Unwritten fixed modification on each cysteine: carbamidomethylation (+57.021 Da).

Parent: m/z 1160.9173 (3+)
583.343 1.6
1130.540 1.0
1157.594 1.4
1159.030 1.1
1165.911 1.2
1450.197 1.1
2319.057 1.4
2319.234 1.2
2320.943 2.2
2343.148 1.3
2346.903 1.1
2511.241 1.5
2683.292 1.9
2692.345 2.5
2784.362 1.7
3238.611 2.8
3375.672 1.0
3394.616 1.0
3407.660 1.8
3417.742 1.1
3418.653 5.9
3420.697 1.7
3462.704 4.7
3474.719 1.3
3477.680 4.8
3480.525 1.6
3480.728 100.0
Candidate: IEAGVINTGDPVDIVGM(ox)GDEKLTSTITGVEMFR
Probability: 30%
Next best: IEAGVINTGDPVDIVGMGDEKLTSTITGVEM(ox)FR 25%
Too few site-determining ions to place the modification firmly.
Neutral mass: 3479.730 Da
What each peak is (first sequence): 583.343: b6 | 2511.241: y23 | 2683.292: y25 | 2784.362: y26 | 3238.611: y31 | 3480.728: precursor

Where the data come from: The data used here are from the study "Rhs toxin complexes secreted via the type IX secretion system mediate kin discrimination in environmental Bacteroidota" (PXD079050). The sample was prepared from Chryseobacterium nematophagum. Recorded for this sample: material: culture supernatant (secreted proteins); time: overnight culture; extract: TCA precipitation. Protease: trypsin. Instrument of acquisition: timsTOF HT.